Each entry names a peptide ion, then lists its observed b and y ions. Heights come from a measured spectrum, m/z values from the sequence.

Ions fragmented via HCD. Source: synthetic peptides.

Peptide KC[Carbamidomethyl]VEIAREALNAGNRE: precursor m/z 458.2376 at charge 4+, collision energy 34
148.060 44 y1
238.117 1 y4^2
273.635 2 y5^2
289.133 11 b2
304.162 13 y2
388.201 9 b3
418.204 46 y3
429.237 6 b7^2
475.226 100 y4
493.758 37 b8^2
517.244 14 b4
529.277 85 b9^2
546.263 43 y5
585.819 23 b10^2
600.808 4 y11^2
630.328 5 b5
642.840 13 b11^2
660.306 14 y6
721.871 3 y13^2
1057.546 4 b9

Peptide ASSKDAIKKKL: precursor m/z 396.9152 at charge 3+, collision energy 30
132.102 11 y1
159.076 27 b2
258.697 2 y4^2
260.197 41 y2
315.239 5 y5^2
350.758 27 y6^2
374.203 4 b4
388.292 26 y3
408.271 7 y7^2
465.274 7 b9^2
472.319 26 y8^2
489.230 25 b5
515.835 79 y9^2
516.387 24 y4
529.322 14 b10^2
559.351 100 y10^2
560.267 19 b6
629.471 8 y5
673.352 7 b7
700.508 11 y6
801.446 3 b8
815.535 31 y7
929.541 3 b9

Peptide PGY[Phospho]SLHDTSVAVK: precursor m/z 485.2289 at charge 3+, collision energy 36
147.113 100 y1
155.081 13 b2
159.113 3 y3^2
246.181 29 y2
317.218 26 y3
368.147 33 b6^2
398.111 32 b3
416.287 4 y4
425.660 84 b7^2
428.730 14 y8^2
476.184 68 b8^2
485.143 27 b4
503.319 8 y5
519.700 74 b9^2
569.234 12 b10^2
598.227 23 b5
604.366 14 y6
604.753 7 b11^2
678.813 7 y12^2
719.393 27 y7
735.286 18 b6
850.313 10 b7
856.452 10 y8
951.361 3 b8
1038.393 4 b9
1137.461 2 b10

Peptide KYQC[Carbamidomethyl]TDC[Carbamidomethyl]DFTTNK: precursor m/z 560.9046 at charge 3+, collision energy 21
147.113 6 y1
232.129 4 y4^2
261.156 12 y2
290.631 2 b4^2
292.166 15 b2
305.663 26 y5^2
341.155 6 b5^2
362.203 32 y3
363.177 5 y6^2
398.668 33 b6^2
420.224 53 b3
443.192 46 y7^2
463.251 100 y4
478.684 12 b7^2
500.706 8 y8^2
536.197 29 b8^2
551.229 12 y9^2
580.255 29 b4
609.731 12 b9^2
610.320 79 y5
631.245 33 y10^2
660.255 12 b10^2
681.302 17 b5
695.274 6 y11^2
725.346 69 y6
767.800 1 b12^2
796.329 47 b6
885.377 45 y7
956.360 7 b7
1000.404 14 y8
1071.387 29 b8
1101.452 1 y9
1218.455 2 b9

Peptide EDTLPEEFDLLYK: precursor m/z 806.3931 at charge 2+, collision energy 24
147.113 2 y1
245.077 8 b2
310.176 4 y2
346.124 37 b3
423.260 2 y3
459.209 8 b4
536.344 3 y4
577.292 31 y9^2
633.834 5 y10^2
651.371 2 y5
798.440 3 y6
927.482 3 y7
1056.525 3 y8
1153.578 100 y9
1266.662 4 y10
1367.709 2 y11

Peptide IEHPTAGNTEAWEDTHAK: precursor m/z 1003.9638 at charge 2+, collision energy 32
147.113 1 y1
218.150 7 y2
243.134 2 b2
355.209 16 y3
380.193 100 b3
456.257 25 y4
477.246 1 b4
571.283 11 y5
578.293 5 b5
649.330 6 b6
700.326 12 y6
715.321 1 y13^2
765.845 2 y14^2
814.371 19 y15^2
820.395 3 b8
882.900 16 y16^2
886.405 13 y7
895.392 3 b16^2
921.442 2 b9
930.911 3 b17^2
957.442 13 y8
1050.485 4 b10
1086.485 6 y9
1121.522 7 b11
1187.533 7 y10
1301.576 4 y11
1307.601 3 b12
1358.597 12 y12
1429.634 10 y13
1436.644 2 b13
1530.682 9 y14
1551.671 5 b14
1627.735 48 y15
1652.719 2 b15

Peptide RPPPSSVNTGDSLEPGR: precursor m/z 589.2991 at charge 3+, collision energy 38
165.100 3 y3^2
175.119 19 y1
232.140 5 y2
254.161 26 b2
329.193 100 y3
351.214 3 b3
418.225 3 b8^2
458.236 29 y4
468.749 3 b9^2
535.299 10 b5
571.320 21 y5
622.331 50 b6
658.352 47 y6
721.399 32 b7
773.379 20 y7
830.400 33 y8
835.442 25 b8
931.448 12 y9
936.490 1 b9
993.511 4 b10
1045.491 9 y10
1108.538 5 b11
1195.570 3 b12

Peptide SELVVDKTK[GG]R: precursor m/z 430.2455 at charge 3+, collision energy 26
175.119 2 y1
217.082 31 b2
323.703 4 y4^2
330.166 7 b3
381.217 7 y5^2
417.257 2 y2
429.234 1 b4
430.751 41 y6^2
480.285 42 y7^2
518.305 7 y3
536.827 100 y8^2
601.349 10 y9^2
646.399 3 y4
761.426 8 y5
860.495 7 y6